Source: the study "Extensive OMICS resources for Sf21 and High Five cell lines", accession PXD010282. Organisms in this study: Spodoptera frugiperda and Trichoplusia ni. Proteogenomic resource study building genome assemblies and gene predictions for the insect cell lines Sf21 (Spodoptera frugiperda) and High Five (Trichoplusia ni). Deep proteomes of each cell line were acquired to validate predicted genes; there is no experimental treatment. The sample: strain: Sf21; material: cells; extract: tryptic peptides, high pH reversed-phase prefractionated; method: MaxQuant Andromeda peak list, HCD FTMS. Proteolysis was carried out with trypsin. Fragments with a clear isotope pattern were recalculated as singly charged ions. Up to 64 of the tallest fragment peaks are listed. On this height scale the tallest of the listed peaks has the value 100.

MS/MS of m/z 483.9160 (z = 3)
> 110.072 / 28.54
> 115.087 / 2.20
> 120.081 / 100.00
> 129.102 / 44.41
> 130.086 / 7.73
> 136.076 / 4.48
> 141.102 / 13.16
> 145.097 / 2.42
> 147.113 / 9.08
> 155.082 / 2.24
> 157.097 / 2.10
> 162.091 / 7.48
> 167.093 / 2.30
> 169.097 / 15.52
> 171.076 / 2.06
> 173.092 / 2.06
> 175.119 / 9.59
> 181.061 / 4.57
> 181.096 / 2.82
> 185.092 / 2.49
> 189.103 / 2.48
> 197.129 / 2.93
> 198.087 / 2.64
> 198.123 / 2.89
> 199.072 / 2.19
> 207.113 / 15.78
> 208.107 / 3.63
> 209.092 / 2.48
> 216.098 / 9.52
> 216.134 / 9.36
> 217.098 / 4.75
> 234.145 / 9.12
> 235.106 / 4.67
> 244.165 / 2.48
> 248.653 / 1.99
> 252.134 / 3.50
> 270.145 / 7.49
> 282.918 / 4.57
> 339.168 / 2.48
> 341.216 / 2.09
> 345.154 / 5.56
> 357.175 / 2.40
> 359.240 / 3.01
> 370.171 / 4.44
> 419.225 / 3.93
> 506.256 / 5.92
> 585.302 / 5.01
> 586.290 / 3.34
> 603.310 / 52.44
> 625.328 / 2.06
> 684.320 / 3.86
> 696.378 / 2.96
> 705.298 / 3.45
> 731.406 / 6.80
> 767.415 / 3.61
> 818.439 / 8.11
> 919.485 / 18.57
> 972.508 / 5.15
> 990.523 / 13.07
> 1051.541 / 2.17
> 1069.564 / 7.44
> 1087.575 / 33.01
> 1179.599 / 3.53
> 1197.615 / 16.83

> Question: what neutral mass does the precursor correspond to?
1448.726 Da. Working: subtract the proton mass 1.00728 from the m/z, then multiply by 3.

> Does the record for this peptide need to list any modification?
No, none to report.

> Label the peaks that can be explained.
m/z 147.113: y1 +K
m/z 234.145: y2 +S
m/z 419.225: y4 +GQ
m/z 506.256: y5 +S
m/z 603.310: y6 +P
m/z 731.406: y7 +K
m/z 818.439: y8 +S
m/z 919.485: y9 +T
m/z 990.523: y10 +A
m/z 1087.575: y11 +P
m/z 235.106: b2 +FS
m/z 129.102: y1-H2O
m/z 130.086: y1-NH3
m/z 216.134: y2-H2O
m/z 173.092: y3-NH3^2+
m/z 585.302: y6-H2O
m/z 972.508: y10-H2O
m/z 1069.564: y11-H2O
m/z 1197.615: y12-H2O
m/z 217.098: b2-H2O
m/z 345.154: b3-H2O
m/z 207.113: a2
m/z 141.102: internal PA-CO
m/z 157.097: internal PS-CO
m/z 169.097: internal PA
m/z 185.092: internal PS
m/z 198.087: internal SQ-H2O
m/z 216.098: internal SQ
m/z 252.134: internal PAT-H2O
m/z 270.145: internal PAT
m/z 357.175: internal PATS
m/z 370.171: internal PSGQ
m/z 120.081: immonium F

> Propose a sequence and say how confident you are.
FSQPATSKPSGQSK (confident, 99%)

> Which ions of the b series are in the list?
b2.